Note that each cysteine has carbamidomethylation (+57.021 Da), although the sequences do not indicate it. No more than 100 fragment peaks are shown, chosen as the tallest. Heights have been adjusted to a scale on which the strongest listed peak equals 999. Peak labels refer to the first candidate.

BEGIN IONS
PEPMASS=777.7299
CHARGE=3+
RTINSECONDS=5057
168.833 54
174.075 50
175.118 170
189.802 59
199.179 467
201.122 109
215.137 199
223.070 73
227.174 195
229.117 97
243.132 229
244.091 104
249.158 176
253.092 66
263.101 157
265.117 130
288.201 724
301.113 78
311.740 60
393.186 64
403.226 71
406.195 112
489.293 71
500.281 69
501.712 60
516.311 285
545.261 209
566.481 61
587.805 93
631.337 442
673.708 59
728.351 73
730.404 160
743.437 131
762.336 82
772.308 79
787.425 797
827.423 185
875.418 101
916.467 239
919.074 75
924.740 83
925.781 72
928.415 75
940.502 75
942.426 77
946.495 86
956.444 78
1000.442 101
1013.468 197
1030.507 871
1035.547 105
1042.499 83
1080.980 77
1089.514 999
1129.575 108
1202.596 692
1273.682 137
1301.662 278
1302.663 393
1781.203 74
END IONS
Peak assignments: 175.118 = y1+; 201.122 = VE-CO internal; 229.117 = VE internal; 244.091 = NE internal; 263.101 = b2+; 288.201 = y2+; 301.113 = NEG internal; 403.226 = y3+; 516.311 = y4+; 545.261 = b9++; 631.337 = y5+; 730.404 = y6+; 762.336 = b6+; 787.425 = y7+; 875.418 = b7+; 916.467 = y8+; 1030.507 = y9+; 1089.514 = b9+; 1129.575 = y10+; 1202.596 = b10+; 1301.662 = b11+; 1302.663 = b11+ iso1
Matches:
#1 FDVEDRLVDLVNEGVDLDIR	99%
Modifications: none; Elemental formula: C101H163N27O36; Explained intensity: 63%; Bonds covered: 14 of 19; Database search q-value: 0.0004; Measured neutral mass: 2330.168 Da; Order not shown by the fragments: F1-D2, V3-R6, V8-D9

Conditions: Digest: trypsin. Tandem mass spectra were obtained on Orbitrap Fusion Lumos by means of HCD fragmentation.